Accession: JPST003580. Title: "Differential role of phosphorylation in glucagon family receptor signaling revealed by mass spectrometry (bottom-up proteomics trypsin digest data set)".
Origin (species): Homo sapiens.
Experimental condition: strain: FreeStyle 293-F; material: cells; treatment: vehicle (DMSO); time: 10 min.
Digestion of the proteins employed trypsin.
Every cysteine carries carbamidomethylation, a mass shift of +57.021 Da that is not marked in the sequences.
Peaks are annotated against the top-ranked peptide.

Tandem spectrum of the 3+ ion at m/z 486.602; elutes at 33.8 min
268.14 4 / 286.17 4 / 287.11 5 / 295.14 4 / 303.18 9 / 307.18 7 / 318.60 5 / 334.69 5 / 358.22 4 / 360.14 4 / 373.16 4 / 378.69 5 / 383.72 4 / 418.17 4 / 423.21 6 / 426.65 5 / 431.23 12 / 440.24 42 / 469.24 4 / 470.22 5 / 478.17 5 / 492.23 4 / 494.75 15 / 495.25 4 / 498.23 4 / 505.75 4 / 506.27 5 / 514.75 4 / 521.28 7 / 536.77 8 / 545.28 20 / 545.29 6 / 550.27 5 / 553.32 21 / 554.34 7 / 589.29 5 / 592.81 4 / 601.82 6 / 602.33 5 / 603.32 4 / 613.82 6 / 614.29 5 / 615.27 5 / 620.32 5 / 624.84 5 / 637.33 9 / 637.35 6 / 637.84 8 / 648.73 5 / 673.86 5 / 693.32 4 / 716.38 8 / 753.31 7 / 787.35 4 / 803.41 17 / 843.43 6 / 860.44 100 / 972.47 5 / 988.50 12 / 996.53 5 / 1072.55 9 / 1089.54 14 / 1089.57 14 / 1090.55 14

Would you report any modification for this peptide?
No, nothing to report.

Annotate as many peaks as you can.
mz,ion
303.18,y2 +QR
440.24,y3 +H
553.32,y4 +L
716.38,y5 +Y
803.41,y6 +S
860.44,y7 +G
988.50,y8 +Q
494.75,y8^2
1089.54,y9 +T
545.28,y9^2
601.82,y10^2 +L
637.33,y11^2 +A
423.21,y3-17
536.77,y9-17^2
592.81,y10-18^2
1090.55,y9+i

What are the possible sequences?
LAALTQGSYLHQR (confidence 99%)